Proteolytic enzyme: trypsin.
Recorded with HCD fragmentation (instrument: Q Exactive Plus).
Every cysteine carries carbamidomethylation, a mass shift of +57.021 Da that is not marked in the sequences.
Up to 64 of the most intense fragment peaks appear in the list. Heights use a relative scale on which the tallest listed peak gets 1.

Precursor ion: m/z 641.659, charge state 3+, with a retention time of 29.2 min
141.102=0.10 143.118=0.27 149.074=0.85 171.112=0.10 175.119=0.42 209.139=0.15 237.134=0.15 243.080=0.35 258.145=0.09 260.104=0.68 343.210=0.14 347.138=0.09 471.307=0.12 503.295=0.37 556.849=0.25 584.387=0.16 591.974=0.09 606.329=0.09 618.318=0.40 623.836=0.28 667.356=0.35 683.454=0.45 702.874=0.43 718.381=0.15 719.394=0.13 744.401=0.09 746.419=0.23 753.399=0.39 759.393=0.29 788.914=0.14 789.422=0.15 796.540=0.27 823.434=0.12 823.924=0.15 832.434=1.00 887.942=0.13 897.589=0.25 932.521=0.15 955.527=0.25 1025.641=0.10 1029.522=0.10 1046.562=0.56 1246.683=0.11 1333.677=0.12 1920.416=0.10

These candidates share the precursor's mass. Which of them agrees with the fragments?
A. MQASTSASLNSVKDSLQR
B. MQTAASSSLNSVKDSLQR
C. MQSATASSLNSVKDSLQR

It's C: MQSATASSLNSVKDSLQR. The counts of b and y ions that match are 12 for A, 11 for B and 15 for C.

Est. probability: 99%
Explained peaks: 175.12 -> y1; 243.08 -> b2-17; 260.10 -> b2; 347.14 -> b3; 503.30 -> y4; 618.32 -> y5; 623.84 -> y11^2; 667.36 -> y12^2; 702.87 -> y13^2; 744.40 -> y14-18^2; 746.42 -> y6; 753.40 -> y14^2; 788.91 -> y15^2; 789.42 -> y15^2 isotope; 823.43 -> y16-18^2; 823.92 -> y16-17^2; 832.43 -> y16^2; 887.94 -> y17-17^2; 932.52 -> y8; 1029.52 -> y9-17; 1046.56 -> y9; 1246.68 -> y11